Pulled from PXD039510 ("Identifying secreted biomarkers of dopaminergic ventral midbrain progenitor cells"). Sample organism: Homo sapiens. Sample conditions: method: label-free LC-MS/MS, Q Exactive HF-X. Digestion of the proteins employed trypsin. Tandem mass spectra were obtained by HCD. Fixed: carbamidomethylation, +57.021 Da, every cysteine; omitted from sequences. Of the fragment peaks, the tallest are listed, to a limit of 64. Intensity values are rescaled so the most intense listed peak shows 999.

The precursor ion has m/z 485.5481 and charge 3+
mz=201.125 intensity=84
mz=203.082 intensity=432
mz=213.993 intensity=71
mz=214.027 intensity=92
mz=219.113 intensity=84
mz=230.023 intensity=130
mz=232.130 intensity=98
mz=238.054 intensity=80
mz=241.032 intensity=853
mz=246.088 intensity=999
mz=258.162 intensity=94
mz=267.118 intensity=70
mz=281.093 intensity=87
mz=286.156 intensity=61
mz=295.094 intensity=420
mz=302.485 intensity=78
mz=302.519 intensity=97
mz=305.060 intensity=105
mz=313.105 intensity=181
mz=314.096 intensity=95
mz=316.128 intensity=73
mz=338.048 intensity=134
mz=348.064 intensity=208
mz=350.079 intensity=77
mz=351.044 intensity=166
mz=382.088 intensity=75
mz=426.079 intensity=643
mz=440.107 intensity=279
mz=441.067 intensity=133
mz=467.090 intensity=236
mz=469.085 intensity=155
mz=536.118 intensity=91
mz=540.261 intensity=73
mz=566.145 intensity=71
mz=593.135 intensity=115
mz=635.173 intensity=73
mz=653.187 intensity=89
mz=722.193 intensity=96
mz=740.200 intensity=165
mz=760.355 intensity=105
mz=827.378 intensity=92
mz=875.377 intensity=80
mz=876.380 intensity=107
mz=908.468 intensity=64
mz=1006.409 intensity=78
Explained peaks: a2+ (258.162) | b2+ (286.156) | y4+ (540.261) | y6+ (760.355) | y7+ (875.377) | y8+ (1006.409)
Best hit: VWYMDGYHNNR [fairly confident, 90%]
Elemental formula: C65H87N19O18S; Theoretical neutral mass: 1453.6197 Da; Error: +1.9 ppm; Backbone bonds with an ion: 5 of 10; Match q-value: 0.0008; Order not shown by the fragments: V1-W2, G6-Y7, H8-R11